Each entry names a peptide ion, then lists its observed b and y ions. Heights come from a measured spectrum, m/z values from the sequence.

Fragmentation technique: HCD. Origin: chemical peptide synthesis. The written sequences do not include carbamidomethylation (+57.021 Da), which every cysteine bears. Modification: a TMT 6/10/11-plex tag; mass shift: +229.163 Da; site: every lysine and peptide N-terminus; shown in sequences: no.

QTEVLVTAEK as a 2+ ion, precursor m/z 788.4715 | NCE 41
358.229	52	b1
376.276	39	y1
459.276	25	b2
505.318	17	y2
576.355	18	y3
588.319	100	b3
677.403	29	y4
687.387	71	b4
776.472	14	y5
800.472	49	b5
889.556	10	y6
899.540	15	b6
988.624	3	y7
1000.588	5	b7
1071.625	1	b8
1117.667	2	y8
1200.667	1	b9
1218.714	3	y9

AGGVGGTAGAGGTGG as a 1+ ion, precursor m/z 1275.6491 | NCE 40
133.061	1	y2
234.108	3	y3
301.207	42	b1
358.229	36	b2
415.250	100	b3
514.319	37	b4
571.340	30	b5
628.362	34	b6
729.409	28	b7
800.446	16	b8
857.468	19	b9
928.505	5	b10
985.526	3	b11
1042.548	2	b12

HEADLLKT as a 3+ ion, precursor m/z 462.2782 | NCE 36
120.066	3	y1
184.118	4	b1^2
248.639	17	b2^2
284.158	14	b3^2
341.672	55	b4^2
367.229	29	b1
398.214	2	b5^2
477.323	60	y2
496.272	19	b2
567.309	9	b3
590.407	25	y3
682.336	100	b4
703.492	5	y4
795.420	16	b5
818.518	3	y5

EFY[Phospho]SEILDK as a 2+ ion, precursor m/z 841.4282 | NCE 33
359.213	41	b1
376.276	100	y1
467.276	2	y6^2
491.303	24	y2
506.281	16	b2
604.387	26	y3
717.471	14	y4
749.311	12	b3
836.343	5	b4
846.513	6	y5
933.545	12	y6
965.385	21	b5
1078.470	16	b6
1176.575	6	y7
1191.554	10	b7
1306.581	36	b8
1323.644	14	y8

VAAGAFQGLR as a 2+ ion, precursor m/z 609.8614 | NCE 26
175.119	42	y1
329.239	76	b1
345.224	4	y3
400.276	32	b2
471.313	23	b3
473.283	4	y4
528.334	7	b4
599.371	28	b5
620.352	4	y5
691.389	4	y6
746.440	22	b6
748.410	27	y7
819.447	33	y8
874.498	23	b7
890.484	100	y9
931.520	28	b8
1044.604	24	b9

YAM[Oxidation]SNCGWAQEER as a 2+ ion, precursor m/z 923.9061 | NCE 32
175.119	85	y1
304.162	79	y2
393.234	100	b1
433.204	13	y3
464.271	68	b2
561.263	14	y4
611.306	13	b3
632.300	25	y5
698.338	5	b4
812.381	8	b5
818.379	10	y6
875.401	27	y7
972.412	7	b6
1029.433	17	b7
1035.431	20	y8
1149.474	37	y9
1215.512	14	b8
1236.506	49	y10
1286.550	11	b9
1383.542	5	y11
1414.608	5	b10
1454.579	12	y12
1543.651	7	b11
1672.693	5	b12

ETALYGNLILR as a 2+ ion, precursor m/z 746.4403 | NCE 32
175.119	89	y1
288.203	11	y2
359.213	89	b1
460.260	44	b2
531.298	67	b3
644.382	100	b4
685.436	33	y6
807.445	44	b5
848.499	44	y7
864.466	22	b6
961.583	33	y8
978.509	67	b7
1032.620	33	y9
1091.593	56	b8
1133.668	67	y10
1204.677	33	b9
1317.762	22	b10

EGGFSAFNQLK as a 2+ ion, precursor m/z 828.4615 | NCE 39
359.213	56	b1
376.276	100	y1
416.234	19	b2
473.256	31	b3
489.360	45	y2
592.337	33	y8^2
617.418	24	y3
620.324	32	b4
707.356	46	b5
731.461	28	y4
778.393	51	b6
878.530	17	y5
925.462	27	b7
949.567	12	y6
1036.599	11	y7
1039.505	28	b8
1167.563	55	b9
1240.689	5	y9
1280.647	15	b10
1297.710	14	y10

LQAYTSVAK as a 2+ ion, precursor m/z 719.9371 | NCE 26
343.254	100	b1
376.276	52	y1
447.313	57	y2
471.313	77	b2
542.350	63	b3
546.381	20	y3
633.413	40	y4
705.413	72	b4
734.461	74	y5
806.461	37	b5
893.493	22	b6
897.524	67	y6
968.561	50	y7
992.561	44	b7
1063.599	32	b8
1096.620	99	y8

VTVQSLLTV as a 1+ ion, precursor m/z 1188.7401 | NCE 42
219.134	2	y2
329.239	84	b1
430.286	100	b2
529.355	40	b3
657.413	52	b4
744.445	35	b5
857.529	5	b6